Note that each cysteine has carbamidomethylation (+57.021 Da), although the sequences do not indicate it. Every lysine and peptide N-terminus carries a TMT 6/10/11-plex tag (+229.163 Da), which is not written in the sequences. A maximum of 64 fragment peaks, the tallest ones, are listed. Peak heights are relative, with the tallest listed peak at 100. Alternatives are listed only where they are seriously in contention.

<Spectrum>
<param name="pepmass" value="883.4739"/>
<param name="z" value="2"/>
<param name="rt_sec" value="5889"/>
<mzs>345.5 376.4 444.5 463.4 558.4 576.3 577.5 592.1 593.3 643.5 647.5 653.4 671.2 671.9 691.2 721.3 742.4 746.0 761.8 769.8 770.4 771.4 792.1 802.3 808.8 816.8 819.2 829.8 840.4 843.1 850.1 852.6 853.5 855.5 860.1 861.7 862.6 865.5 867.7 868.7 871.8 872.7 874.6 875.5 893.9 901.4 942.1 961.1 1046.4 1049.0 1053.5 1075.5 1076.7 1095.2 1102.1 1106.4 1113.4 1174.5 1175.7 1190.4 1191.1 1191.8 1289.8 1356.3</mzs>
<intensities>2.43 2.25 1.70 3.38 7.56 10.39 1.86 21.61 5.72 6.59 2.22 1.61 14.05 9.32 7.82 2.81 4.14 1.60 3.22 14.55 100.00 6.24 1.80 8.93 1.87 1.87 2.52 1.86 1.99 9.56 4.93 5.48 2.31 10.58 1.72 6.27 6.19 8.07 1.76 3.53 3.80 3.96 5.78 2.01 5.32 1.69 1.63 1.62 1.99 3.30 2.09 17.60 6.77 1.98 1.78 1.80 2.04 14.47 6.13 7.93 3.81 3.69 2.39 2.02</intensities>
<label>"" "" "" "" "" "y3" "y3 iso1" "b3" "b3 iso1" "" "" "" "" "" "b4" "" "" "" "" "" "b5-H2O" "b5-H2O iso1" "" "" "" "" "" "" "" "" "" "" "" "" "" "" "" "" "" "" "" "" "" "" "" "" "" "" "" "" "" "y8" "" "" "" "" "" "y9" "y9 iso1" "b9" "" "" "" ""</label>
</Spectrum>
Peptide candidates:
#1 SCDVPSVTDLSK, 99%
PTMs: only the fixed ones
Calculated mass: 1764.9333 Da
Precursor error: -0.1 ppm
Explained intensity: 48%
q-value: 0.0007
Protein: SAM and SH3 domain-containing protein 1 (Sash1, P59808)
Stretches of unproven order: S1-D3, P5-D9, L10-K12

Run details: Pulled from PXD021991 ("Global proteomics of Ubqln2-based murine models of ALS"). The study's record names Homo sapiens and Mus musculus. Recorded for this sample: material: hippocampus; tmt channels: Ubqln2 knockout and wild type littermates mixed; method: TMT10-plex SPS-MS3, Orbitrap Fusion; fraction: 3. The proteins had been digested by trypsin. Ions fragmented via CID. Fragments were measured at unit resolution, so match them within 0.5 m/z.